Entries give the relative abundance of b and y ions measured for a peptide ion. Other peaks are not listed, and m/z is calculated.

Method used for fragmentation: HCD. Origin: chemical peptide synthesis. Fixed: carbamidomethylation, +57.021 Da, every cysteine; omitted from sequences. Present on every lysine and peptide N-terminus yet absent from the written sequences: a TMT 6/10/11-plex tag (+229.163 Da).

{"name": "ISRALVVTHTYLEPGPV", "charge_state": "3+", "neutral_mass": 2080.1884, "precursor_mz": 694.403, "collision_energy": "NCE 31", "peak_mz": [215.139, 272.160, 343.254, 369.213, 484.826, 498.256, 535.350, 603.880, 654.404, 735.935, 792.477, 856.998, 869.577, 905.525, 934.036, 968.645, 1069.693, 1206.752], "intensity": [100, 30, 3, 93, 2, 2, 4, 17, 36, 36, 37, 95, 2, 2, 10, 3, 3, 2], "ann": ["y(2)", "y(3)", "b(1)", "y(4)", "b(7)²⁺", "y(5)", "b(8)²⁺", "b(9)²⁺", "b(10)²⁺", "b(11)²⁺", "b(12)²⁺", "b(13)²⁺", "b(6)", "b(14)²⁺", "b(15)²⁺", "b(7)", "b(8)", "b(9)"]}

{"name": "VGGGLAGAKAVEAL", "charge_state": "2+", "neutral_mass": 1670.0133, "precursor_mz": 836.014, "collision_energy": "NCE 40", "peak_mz": [132.102, 203.139, 329.239, 386.260, 443.282, 500.303, 585.374, 613.387, 620.893, 670.427, 684.424, 734.948, 741.446, 770.467, 812.483, 859.545, 930.582, 987.604, 1058.641, 1169.741, 1171.725, 1228.746, 1285.768, 1342.789], "intensity": [4, 2, 57, 23, 15, 34, 100, 36, 62, 35, 25, 35, 26, 9, 22, 9, 5, 12, 10, 1, 1, 2, 2, 10], "ann": ["y(1)", "y(2)", "b(1)", "b(2)", "b(3)", "b(4)", "b(9)²⁺", "b(5)", "b(10)²⁺", "b(11)²⁺", "b(6)", "b(12)²⁺", "b(7)", "b(13)²⁺", "b(8)", "y(6)", "y(7)", "y(8)", "y(9)", "b(9)", "y(10)", "y(11)", "y(12)", "y(13)"]}

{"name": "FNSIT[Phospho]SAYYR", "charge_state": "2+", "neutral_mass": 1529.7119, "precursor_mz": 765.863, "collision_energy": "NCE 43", "peak_mz": [175.119, 338.182, 377.239, 491.282, 501.246, 572.283, 578.314, 659.315, 691.398], "intensity": [100, 20, 39, 40, 12, 10, 55, 19, 15], "ann": ["y(1)", "y(2)", "b(1)", "b(2)", "y(3)", "y(4)", "b(3)", "y(5)", "b(4)"]}

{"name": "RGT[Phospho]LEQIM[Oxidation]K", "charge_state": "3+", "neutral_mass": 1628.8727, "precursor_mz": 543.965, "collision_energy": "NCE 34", "peak_mz": [193.639, 222.150, 262.159, 312.657, 318.701, 369.199, 376.276, 382.731, 433.720, 497.750, 503.794, 523.311, 554.292, 624.307, 627.809, 636.395, 737.391, 764.454, 866.433, 893.496, 994.492, 1006.580], "intensity": [2, 8, 6, 40, 8, 5, 38, 3, 85, 96, 2, 100, 31, 2, 3, 21, 5, 14, 5, 5, 2, 5], "ann": ["b(1)²⁺", "b(2)²⁺", "y(2)²⁺", "b(3)²⁺", "y(3)²⁺", "b(4)²⁺", "y(1)", "y(4)²⁺", "b(5)²⁺", "b(6)²⁺", "y(6)²⁺", "y(2)", "b(7)²⁺", "b(3)", "b(8)²⁺", "y(3)", "b(4)", "y(4)", "b(5)", "y(5)", "b(6)", "y(6)"]}

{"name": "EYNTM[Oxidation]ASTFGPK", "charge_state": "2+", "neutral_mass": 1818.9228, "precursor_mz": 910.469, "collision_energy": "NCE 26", "peak_mz": [359.213, 376.276, 473.328, 522.276, 530.350, 636.319, 677.418, 731.366, 737.367, 778.466, 865.498, 884.402, 936.535, 955.439, 1042.471, 1083.571, 1143.519, 1184.618, 1290.587, 1298.661, 1347.609, 1461.724], "intensity": [43, 6, 48, 26, 100, 30, 45, 9, 26, 27, 52, 30, 47, 32, 30, 20, 23, 21, 56, 26, 42, 32], "ann": ["b(1)", "y(1)", "y(2)", "b(2)", "y(3)", "b(3)", "y(4)", "y(11)²⁺", "b(4)", "y(5)", "y(6)", "b(5)", "y(7)", "b(6)", "b(7)", "y(8)", "b(8)", "y(9)", "b(9)", "y(10)", "b(10)", "y(11)"]}

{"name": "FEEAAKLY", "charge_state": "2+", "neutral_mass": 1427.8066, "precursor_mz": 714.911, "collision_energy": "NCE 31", "peak_mz": [182.081, 295.165, 377.239, 506.281, 567.832, 624.374, 635.324, 652.423, 706.361, 723.460, 777.398, 794.497, 923.540, 1052.583], "intensity": [1, 1, 28, 35, 99, 100, 37, 20, 33, 23, 26, 29, 23, 27], "ann": ["y(1)", "y(2)", "b(1)", "b(2)", "b(6)²⁺", "b(7)²⁺", "b(3)", "y(3)", "b(4)", "y(4)", "b(5)", "y(5)", "y(6)", "y(7)"]}

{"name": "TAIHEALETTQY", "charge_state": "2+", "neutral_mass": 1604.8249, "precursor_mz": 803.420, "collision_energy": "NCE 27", "peak_mz": [182.081, 310.140, 331.218, 402.255, 411.187, 426.742, 483.285, 512.235, 515.339, 547.806, 598.330, 641.278, 648.854, 652.398, 712.883, 754.362, 781.441, 852.478, 965.562, 1091.500, 1094.604, 1195.652, 1296.700], "intensity": [1, 12, 1, 4, 7, 72, 43, 4, 16, 100, 41, 3, 14, 17, 33, 1, 24, 27, 24, 2, 29, 9, 4], "ann": ["y(1)", "y(2)", "b(1)", "b(2)", "y(3)", "b(6)²⁺", "b(7)²⁺", "y(4)", "b(3)", "b(8)²⁺", "b(9)²⁺", "y(5)", "b(10)²⁺", "b(4)", "b(11)²⁺", "y(6)", "b(5)", "b(6)", "b(7)", "y(9)", "b(8)", "b(9)", "b(10)"]}

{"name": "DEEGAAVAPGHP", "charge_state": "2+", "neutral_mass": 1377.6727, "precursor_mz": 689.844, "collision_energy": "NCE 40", "peak_mz": [116.071, 253.130, 310.151, 345.197, 407.204, 474.240, 478.241, 603.282, 632.312, 660.304, 731.341, 802.378, 901.446, 972.484, 1069.536, 1126.558], "intensity": [4, 9, 13, 11, 13, 9, 2, 12, 1, 13, 47, 100, 56, 42, 2, 8], "ann": ["y(1)", "y(2)", "y(3)", "b(1)", "y(4)", "b(2)", "y(5)", "b(3)", "b(11)²⁺", "b(4)", "b(5)", "b(6)", "b(7)", "b(8)", "b(9)", "b(10)"]}

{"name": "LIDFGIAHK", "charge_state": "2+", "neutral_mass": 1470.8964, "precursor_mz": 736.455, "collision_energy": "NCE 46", "peak_mz": [343.254, 376.276, 456.338, 513.335, 571.365, 584.372, 697.456, 718.434, 754.477, 775.455, 888.539, 901.546, 959.576], "intensity": [100, 61, 25, 37, 98, 21, 2, 21, 3, 50, 10, 3, 4], "ann": ["b(1)", "y(1)", "b(2)", "y(2)", "b(3)", "y(3)", "y(4)", "b(4)", "y(5)", "b(5)", "b(6)", "y(6)", "b(7)"]}